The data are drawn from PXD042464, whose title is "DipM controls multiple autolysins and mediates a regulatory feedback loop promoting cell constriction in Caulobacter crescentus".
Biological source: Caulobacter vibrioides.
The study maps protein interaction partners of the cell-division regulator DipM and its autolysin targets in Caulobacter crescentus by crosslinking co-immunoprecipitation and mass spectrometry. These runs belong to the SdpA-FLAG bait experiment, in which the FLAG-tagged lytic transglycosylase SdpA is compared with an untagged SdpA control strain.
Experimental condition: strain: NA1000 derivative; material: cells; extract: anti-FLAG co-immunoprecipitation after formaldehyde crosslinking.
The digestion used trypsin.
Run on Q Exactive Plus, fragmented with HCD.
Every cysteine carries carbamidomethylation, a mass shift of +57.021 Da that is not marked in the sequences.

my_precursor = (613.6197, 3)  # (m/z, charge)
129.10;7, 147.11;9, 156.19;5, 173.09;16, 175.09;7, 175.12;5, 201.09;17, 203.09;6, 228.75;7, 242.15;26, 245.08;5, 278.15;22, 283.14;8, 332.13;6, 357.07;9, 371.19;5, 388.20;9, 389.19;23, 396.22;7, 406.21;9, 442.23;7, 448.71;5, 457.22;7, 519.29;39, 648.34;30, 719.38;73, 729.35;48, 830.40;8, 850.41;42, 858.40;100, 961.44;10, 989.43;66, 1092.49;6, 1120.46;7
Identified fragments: 147.11 = y(1) +K | 278.15 = y(2) +M | 406.21 = y(3) +Q | 519.29 = y(4) +L | 648.34 = y(5) +E | 719.38 = y(6) +A | 850.41 = y(7) +M | 173.09 = b(2) +AT | 729.35 = b(7) | 858.40 = b(8) +E | 989.43 = b(9) +M | 129.10 = y(1)-H2O | 388.20 = y(3)-H2O | 389.19 = y(3)-NH3 | 1092.49 = y(9)-H2O | 830.40 = a(8) | 961.44 = a(9) | 175.09 = internal MA-CO | 201.09 = internal AE | 203.09 = internal MA | 242.15 = internal LQ | 245.08 = internal DE | 332.13 = internal MAE | 371.19 = internal ELQ | 442.23 = internal AELQ
Rank 1: ATDRVADEMMAELQMK (prob. 99%)
Mods: none
Error: +0.0 ppm
Intensity explained: 91%
Bond coverage: 10 of 15
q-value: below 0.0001
Species: Caulobacter vibrioides
Stretches of unproven order: A1-T2, D3-D7